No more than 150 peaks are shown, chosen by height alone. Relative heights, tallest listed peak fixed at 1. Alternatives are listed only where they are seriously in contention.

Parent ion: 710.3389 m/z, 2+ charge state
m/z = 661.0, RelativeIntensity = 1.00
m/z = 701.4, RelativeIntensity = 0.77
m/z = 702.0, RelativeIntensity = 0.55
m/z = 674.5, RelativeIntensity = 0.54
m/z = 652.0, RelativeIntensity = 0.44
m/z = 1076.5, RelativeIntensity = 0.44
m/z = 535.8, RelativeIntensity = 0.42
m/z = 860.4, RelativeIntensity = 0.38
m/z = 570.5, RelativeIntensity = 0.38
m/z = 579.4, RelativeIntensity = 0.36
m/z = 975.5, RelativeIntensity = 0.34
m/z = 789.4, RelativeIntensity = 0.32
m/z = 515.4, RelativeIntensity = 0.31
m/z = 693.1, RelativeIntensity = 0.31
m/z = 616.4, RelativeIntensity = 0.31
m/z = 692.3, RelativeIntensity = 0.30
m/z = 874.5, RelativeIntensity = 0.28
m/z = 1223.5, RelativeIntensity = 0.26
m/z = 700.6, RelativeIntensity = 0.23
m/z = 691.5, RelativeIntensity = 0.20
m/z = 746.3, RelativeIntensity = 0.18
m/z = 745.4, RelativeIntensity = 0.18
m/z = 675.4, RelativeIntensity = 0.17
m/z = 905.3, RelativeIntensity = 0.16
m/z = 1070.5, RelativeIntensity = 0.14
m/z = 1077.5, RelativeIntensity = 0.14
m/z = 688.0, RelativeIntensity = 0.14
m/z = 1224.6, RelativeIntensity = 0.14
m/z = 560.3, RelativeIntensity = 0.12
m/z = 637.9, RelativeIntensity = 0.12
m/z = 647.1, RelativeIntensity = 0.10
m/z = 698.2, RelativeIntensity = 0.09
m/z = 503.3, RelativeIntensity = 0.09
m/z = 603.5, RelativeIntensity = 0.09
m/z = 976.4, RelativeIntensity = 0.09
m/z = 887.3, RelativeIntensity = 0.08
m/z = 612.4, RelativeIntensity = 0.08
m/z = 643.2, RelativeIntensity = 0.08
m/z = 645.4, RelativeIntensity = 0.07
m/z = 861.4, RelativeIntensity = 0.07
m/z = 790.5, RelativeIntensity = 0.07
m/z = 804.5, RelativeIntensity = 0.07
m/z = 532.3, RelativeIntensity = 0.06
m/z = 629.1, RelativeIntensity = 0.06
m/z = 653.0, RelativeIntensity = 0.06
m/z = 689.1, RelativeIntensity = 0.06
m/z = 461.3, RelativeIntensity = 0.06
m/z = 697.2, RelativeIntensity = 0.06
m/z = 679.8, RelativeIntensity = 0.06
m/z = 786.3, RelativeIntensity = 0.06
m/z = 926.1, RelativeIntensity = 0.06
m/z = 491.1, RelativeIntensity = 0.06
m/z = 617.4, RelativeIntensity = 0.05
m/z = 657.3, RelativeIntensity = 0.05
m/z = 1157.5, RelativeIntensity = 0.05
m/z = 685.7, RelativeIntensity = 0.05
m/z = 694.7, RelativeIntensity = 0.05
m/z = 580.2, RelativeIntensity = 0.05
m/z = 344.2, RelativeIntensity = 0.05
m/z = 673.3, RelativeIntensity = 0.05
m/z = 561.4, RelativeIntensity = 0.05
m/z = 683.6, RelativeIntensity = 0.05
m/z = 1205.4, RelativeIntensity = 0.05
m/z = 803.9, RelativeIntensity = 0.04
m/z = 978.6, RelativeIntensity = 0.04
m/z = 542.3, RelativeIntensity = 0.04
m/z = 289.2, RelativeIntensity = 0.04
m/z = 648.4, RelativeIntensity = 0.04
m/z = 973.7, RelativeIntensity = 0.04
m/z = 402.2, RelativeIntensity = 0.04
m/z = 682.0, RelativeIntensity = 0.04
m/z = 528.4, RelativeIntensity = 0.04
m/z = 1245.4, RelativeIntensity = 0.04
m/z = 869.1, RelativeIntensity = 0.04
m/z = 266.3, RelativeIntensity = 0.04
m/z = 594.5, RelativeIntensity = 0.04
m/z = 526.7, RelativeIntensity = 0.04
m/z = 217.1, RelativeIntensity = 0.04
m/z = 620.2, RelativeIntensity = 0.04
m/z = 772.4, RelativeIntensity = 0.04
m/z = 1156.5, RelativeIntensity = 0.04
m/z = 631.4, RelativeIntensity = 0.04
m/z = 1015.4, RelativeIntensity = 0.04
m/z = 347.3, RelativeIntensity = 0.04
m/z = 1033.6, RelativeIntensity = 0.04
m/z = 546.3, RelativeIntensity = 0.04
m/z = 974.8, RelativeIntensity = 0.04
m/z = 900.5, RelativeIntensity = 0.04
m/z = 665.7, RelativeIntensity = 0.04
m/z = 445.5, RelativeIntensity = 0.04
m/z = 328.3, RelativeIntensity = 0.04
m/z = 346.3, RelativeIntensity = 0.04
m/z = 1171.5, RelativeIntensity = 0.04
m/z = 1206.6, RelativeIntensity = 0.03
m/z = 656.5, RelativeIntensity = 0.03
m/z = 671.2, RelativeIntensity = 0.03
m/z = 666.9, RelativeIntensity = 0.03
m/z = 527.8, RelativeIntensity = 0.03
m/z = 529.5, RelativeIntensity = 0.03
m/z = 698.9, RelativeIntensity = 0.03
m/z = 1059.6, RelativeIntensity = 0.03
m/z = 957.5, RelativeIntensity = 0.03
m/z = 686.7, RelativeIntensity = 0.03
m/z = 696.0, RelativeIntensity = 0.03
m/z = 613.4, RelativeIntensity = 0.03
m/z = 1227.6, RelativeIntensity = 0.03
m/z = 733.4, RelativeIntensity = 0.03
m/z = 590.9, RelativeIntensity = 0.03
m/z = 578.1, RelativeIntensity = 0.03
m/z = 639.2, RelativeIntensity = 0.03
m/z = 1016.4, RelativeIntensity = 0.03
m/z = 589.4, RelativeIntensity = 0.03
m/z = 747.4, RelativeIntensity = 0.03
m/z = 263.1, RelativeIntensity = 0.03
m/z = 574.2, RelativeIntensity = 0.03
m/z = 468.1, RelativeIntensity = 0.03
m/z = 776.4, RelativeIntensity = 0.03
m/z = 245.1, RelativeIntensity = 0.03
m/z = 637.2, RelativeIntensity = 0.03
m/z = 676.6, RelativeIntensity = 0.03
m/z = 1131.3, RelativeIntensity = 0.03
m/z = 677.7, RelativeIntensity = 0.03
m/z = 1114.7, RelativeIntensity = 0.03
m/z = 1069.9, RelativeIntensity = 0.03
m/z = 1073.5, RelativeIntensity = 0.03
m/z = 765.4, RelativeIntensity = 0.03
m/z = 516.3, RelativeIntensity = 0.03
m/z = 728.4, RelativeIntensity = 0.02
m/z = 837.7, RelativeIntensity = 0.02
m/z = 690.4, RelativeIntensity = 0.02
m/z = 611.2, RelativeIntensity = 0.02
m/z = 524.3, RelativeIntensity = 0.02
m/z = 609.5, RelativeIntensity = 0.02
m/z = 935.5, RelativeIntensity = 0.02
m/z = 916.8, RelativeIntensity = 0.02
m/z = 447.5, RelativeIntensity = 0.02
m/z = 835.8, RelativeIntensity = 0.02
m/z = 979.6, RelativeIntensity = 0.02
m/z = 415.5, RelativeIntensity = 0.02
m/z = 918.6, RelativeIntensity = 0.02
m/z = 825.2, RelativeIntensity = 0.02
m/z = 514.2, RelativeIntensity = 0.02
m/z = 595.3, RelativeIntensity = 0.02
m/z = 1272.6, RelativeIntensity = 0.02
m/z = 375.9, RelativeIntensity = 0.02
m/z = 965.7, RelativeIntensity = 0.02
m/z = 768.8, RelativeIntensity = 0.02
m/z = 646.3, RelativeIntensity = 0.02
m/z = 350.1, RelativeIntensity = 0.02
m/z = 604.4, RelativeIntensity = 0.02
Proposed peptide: FDSPVEETPATAR
Match confidence: 0.99
Mods: none | Formula: C61H94N16O23 | Theoretical neutral mass: 1418.6678 Da | Error: -3.2 ppm | Bond coverage: 7 of 12 | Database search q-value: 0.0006 | Species: Saccharomyces cerevisiae | Order taken from the database: F1-D2, P4-V5, P9-A10, T11-R13
Peak assignments: 701.4 -> parent-H2O²⁺; 535.8 -> y10²⁺; 579.4 -> y11²⁺; 515.4 -> y5; 616.4 -> y6; 874.5 -> y8; 745.4 -> y7; 675.4 -> b6; 1070.5 -> y10; 617.4 -> y6 13C; 528.4 -> b5-H2O; 1156.5 -> b11-H2O; 347.3 -> y3; 546.3 -> b5; 1227.6 -> b12-H2O; 263.1 -> b2; 676.6 -> b6 13C; 1073.5 -> b10; 516.3 -> y5 13C; 728.4 -> y7-NH3; 350.1 -> b3

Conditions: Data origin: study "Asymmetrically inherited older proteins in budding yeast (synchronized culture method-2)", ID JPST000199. The sample comes from Saccharomyces cerevisiae. Sample details: run type: fraction series; material: daughter cells; time: one synchronized cell cycle from virgin G1 cells; fraction: 2. Proteins were digested with trypsin. For these measurements the instrument was LTQ Orbitrap. Expect fragment mass errors of up to 0.5 m/z.